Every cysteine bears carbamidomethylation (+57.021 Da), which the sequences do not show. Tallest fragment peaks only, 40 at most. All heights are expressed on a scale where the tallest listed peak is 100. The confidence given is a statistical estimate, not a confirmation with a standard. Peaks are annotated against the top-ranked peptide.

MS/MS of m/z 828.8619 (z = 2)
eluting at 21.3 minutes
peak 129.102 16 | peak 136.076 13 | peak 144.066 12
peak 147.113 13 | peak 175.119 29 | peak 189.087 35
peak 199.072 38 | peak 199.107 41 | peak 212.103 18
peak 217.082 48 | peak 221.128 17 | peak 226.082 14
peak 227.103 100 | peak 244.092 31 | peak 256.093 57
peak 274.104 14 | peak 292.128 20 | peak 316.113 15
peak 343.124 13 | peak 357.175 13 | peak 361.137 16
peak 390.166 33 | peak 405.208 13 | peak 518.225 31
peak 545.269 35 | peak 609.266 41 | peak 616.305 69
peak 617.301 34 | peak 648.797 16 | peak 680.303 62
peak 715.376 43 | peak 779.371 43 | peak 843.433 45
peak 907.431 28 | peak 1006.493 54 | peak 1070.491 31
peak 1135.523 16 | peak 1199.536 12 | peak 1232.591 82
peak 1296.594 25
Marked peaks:
y1 +R	175.119
y3 +TE	405.208
y5 +GM(ox)	609.266
y6 +A	680.303
y7 +V	779.371
y8 +Q	907.431
y9 +Y	1070.491
y10 +E	1199.536
y11 +P	1296.594
y11(2+)	648.797
b2 +DT	217.082
b3 +G	274.104
b4 +S	361.137
y5-64	545.269
y6-64	616.305
y7-64	715.376
y8-64	843.433
y9-64	1006.493
y11-64	1232.591
b2-18	199.072
b3-18	256.093
b4-18	343.124
a2	189.087
int(PE-28)	199.107
int(PE)	227.103
int(YQ)	292.128
int(PEY)	390.166
int(PEYQ)	518.225
immonium Y	136.076
Match: DTGSPEYQVAGM(ox)TER - almost certain
Modified residues: oxidation on M12; Precursor error: -0.3 ppm; Explained intensity: 85%; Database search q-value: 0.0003; Taxon: Phaeodactylum tricornutum; Stretches of unproven order: D1-T2, G11-M12, T13-E14

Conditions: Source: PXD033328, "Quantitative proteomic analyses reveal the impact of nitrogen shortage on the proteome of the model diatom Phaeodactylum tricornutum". The sample was prepared from Phaeodactylum tricornutum. The protease used was trypsin. For these measurements the instrument was Q Exactive HF and fragmentation was done by HCD.